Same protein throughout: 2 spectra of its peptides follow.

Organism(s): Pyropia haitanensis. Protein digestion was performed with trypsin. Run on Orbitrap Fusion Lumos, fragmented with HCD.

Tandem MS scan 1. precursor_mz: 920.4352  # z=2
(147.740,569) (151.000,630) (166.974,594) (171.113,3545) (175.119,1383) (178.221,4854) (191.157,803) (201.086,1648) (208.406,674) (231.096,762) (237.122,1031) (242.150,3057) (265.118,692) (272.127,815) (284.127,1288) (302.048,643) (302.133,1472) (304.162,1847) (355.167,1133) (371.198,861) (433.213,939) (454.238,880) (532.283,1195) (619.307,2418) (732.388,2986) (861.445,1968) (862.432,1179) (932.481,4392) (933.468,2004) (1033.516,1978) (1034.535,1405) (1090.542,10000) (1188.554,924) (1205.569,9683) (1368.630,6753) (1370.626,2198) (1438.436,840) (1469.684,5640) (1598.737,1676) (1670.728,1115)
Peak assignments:
171.113 → b2
175.119 → y1
201.086 → internal-AE
237.122 → internal-TY-CO
242.150 → b3
265.118 → internal-TY
272.127 → internal-AAE
304.162 → y2
371.198 → b4
454.238 → b5-H2O
619.307 → y5
732.388 → y6
861.445 → y7
932.481 → y8
1033.516 → y9
1090.542 → y10
1188.554 → y11-NH3
1205.569 → y11
1368.630 → y12
1469.684 → y13
1598.737 → y14
Sequences that fit:
1) VAAETYDGTAELSVEER, probability 99%

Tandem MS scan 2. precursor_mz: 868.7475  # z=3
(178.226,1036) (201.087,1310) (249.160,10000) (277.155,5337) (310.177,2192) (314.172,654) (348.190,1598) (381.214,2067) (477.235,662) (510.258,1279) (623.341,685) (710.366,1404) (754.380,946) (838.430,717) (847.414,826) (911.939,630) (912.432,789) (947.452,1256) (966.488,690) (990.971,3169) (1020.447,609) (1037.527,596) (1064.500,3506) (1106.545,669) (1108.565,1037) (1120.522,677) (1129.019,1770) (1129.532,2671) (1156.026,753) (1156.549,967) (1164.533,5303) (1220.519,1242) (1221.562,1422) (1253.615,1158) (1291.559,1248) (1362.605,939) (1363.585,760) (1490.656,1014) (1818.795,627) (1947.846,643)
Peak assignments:
201.087 → internal-AE
249.160 → a2
277.155 → b2
310.177 → y2
314.172 → internal-LAE
348.190 → b3
381.214 → y3
477.235 → b4
510.258 → y4
623.341 → y5
710.366 → y6
754.380 → y13++
838.430 → y7
847.414 → y15++
911.939 → y16++
912.432 → y16++ isotope
947.452 → y17++
966.488 → y8
990.971 → y18++
1037.527 → y9
1064.500 → y19++
1108.565 → y10
1120.522 → y20-NH3++
1129.019 → y20++
1156.026 → y21-NH3++
1164.533 → y21++
Sequences that fit:
1) YLAEFSAEADRQDAAQQSLEAYK, probability 99%

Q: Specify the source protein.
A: Uncharacterized protein (I4F81_000679, A0ACC3BJY4, Pyropia yezoensis).

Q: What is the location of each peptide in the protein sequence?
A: VAAETYDGTAELSVEER (264-280), YLAEFSAEADRQDAAQQSLEAYK (369-391).

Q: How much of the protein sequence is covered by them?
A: They cover 40 of 554 residues (7%).